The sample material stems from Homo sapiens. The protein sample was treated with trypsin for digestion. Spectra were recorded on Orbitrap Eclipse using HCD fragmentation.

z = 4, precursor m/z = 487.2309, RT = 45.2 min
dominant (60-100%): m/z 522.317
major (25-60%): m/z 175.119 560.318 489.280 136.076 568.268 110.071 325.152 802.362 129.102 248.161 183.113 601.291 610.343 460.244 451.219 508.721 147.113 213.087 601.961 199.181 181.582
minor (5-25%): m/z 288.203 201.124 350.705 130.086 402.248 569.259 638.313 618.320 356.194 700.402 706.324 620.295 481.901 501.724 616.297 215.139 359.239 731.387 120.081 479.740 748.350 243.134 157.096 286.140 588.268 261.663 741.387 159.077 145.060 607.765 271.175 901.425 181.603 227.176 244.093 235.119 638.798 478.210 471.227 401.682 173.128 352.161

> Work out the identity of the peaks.
110.071 (imm H); 136.076 (imm Y); 145.060 (b2); 175.119 (y1); 271.175 (y2-17); 288.203 (y2); 359.239 (y3); 451.219 (y16^4); 471.227 (y13^3); 568.268 (y15^3); 588.268 (y11^2); 601.291 (y16^3); 610.343 (y6); 620.295 (y17^3); 706.324 (y13^2); 741.387 (y7); 901.425 (y16^2)

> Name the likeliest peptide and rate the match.
  SGVYQHVTGEM[+15.9949]MGGHAIR - 90%
  SGVYQHVTGEMM[+15.9949]GGHAIR - 10%
Further peaks fit a co-eluting peptide: KATDAEADVASLNR, charge 3, m/z 487.58; its peaks: 402.248 (y3); 489.280 (y4); 560.318 (y5); 616.297 (b6); 802.362 (b8)